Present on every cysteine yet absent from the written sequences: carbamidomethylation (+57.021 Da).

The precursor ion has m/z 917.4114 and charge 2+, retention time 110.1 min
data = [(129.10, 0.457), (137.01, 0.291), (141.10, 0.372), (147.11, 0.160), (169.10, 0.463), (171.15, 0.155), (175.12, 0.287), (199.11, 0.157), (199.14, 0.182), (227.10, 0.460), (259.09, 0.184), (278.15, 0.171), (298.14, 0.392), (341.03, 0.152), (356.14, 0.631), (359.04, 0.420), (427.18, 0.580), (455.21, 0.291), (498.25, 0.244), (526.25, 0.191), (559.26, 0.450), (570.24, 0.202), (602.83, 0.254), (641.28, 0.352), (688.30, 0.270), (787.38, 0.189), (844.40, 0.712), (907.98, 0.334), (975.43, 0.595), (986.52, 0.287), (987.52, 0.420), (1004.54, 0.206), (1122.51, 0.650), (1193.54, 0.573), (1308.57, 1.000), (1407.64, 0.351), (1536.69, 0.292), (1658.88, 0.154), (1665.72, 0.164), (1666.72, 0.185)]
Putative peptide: APQ[Deamidated]EVDAFMGVESGHMK [very high]
Mods: deamidation on Q3
Share of listed intensity explained: 77%
Backbone bonds with an ion: 13 of 16
Precursor neutral mass: 1832.808 Da
Peak identities: [(129.10, "y1-H2O+"), (141.10, "a2+"), (147.11, "y1+"), (169.10, "b2+"), (199.11, "internal PQ[Deamidated]-CO"), (227.10, "internal PQ[Deamidated]"), (259.09, "internal Q[Deamidated]E"), (278.15, "y2+"), (298.14, "b3+"), (356.14, "internal PQ[Deamidated]E"), (427.18, "b4+"), (455.21, "y4-NH3+"), (498.25, "a5+"), (526.25, "b5+"), (559.26, "y5+"), (570.24, "internal PQ[Deamidated]EVD"), (641.28, "b6+"), (688.30, "y6+"), (787.38, "y7+"), (844.40, "y8+"), (975.43, "y9+"), (1122.51, "y10+"), (1193.54, "y11+"), (1308.57, "y12+"), (1407.64, "y13+"), (1536.69, "y14+"), (1665.72, "y15+"), (1666.72, "y15+ isotope")]

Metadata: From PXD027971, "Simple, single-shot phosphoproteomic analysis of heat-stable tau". Species listed for the study: Macaca mulatta and Rattus norvegicus. Sample conditions: material: dorsolateral prefrontal cortex; time: 15.5 years of age; age group: young; extract: heat-stable fraction, total lysate (unenriched). Protein cleavage by trypsin. Acquired on Q Exactive.